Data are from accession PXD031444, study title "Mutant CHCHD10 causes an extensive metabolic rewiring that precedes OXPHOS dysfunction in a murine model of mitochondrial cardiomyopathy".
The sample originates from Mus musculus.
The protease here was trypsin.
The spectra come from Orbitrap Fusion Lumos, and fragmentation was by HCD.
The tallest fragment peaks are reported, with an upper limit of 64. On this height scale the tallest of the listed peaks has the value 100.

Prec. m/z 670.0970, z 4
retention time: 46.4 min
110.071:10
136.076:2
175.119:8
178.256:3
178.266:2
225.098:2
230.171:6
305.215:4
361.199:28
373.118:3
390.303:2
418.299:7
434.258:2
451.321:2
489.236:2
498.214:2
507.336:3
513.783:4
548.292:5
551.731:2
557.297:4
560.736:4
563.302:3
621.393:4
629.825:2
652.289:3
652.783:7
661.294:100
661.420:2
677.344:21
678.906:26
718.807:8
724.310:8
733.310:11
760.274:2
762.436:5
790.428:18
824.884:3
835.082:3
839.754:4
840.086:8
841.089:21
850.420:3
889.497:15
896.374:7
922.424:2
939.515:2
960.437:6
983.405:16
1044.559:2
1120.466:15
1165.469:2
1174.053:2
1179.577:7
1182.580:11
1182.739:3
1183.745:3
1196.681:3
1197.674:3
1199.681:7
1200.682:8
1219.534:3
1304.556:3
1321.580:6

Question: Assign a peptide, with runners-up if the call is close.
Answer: [+304.2071]-IYK[+304.2071]LDDPSC[+57.0215]PRPEC[+57.0215]YR - very strong

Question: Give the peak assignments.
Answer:
- 175.119: y1
- 498.214: y3
- 724.310: y5
- 489.236: y7++
- 1321.580: y10
- 661.294: y10++
- 718.807: y11++
- 418.299: b1
- 507.336: b3++
- 621.393: b5++
- 678.906: b6++
- 960.437: y7-NH3
- 1120.466: y8-NH3
- 560.736: y8-NH3++
- 1304.556: y10-NH3
- 652.289: y10-H2O++
- 652.783: y10-NH3++
- 762.436: b8-NH3++
- 390.303: a1
- 661.420: int(K[+304.2071]LD)
- 136.076: immonium Y
- 305.215: intact tag

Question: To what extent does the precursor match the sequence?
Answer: The mass error is -2.2 ppm, as the calculated m/z is 670.0985.